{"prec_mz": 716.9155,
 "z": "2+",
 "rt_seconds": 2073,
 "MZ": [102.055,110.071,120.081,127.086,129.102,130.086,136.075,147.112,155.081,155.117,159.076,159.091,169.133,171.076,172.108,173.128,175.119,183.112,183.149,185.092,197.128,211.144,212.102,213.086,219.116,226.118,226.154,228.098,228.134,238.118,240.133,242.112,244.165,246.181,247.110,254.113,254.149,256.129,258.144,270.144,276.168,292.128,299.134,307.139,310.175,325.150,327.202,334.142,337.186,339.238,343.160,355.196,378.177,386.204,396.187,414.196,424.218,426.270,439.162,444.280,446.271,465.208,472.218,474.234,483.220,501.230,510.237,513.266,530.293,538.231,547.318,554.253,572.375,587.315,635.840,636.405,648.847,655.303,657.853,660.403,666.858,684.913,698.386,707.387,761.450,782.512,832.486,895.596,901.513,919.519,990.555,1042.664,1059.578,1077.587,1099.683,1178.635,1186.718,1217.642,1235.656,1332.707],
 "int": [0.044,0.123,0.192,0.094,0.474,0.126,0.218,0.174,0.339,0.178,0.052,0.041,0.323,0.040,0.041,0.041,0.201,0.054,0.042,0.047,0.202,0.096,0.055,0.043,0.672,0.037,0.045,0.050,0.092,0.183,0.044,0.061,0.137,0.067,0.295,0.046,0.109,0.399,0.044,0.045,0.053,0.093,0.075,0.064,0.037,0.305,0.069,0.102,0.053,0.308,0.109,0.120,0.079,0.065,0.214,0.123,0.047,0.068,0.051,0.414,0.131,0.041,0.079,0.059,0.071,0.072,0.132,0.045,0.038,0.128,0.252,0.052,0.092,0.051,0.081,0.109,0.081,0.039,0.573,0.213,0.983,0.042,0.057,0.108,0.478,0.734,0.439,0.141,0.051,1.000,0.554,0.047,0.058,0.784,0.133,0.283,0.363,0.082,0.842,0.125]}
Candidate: M[Oxidation]VSGFIPLKPTVK (99%)
Modifications: oxidation on M1
Precursor error: +0.3 ppm
Matched intensity: 29%
Bonds covered: 9 of 12
Observed mass: 1431.816 Da
Order not fixed by the main ion series: M1-V2, P7-L8, P10-T11
Assigned peaks: 782.512: y_7, 219.116: a_2, 129.102: y_1-H2O, 444.280: y_4, 1186.718: y_11, 339.238: PLK internal, 247.110: b_2, 120.081: imm F, 147.112: y_1, 895.596: y_8, 1099.683: y_10, 510.237: a_5, 538.231: b_5, 130.086: y_1-NH3, 636.405: PLKPTV internal, 334.142: b_3, 292.128: SGF internal, 572.375: y_5, 327.202: KPT internal, 426.270: y_4-H2O, 246.181: y_2, 474.234: b_5-CH4SO, 183.112: b_2-CH4SO, 587.315: b_6-CH4SO, 1042.664: y_9, 270.144: b_3-CH4SO, 684.913: p-CH4SO++
Apparently also in the isolation window: VPGTSASATLTGLTR, charge 2, m/z 716.39; its peaks: 175.119: y_1, 197.128: b_2, 254.149: b_3, 276.168: y_2, 355.196: b_4, 446.271: y_4, 513.266: b_6, 547.318: y_5, 660.403: y_6, 761.450: y_7, 832.486: y_8, 919.519: y_9, 990.555: y_10, 1077.587: y_11, 1178.635: y_12, 1235.656: y_13, 1332.707: y_14

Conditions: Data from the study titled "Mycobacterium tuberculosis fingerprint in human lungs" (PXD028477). Species in the dataset: Homo sapiens and Mycobacterium tuberculosis H37Rv. Experimental condition: material: exhaled breath condensate; extract: total protein, trypsin digest. Digestion: trypsin. Instrument | Q Exactive HF-X.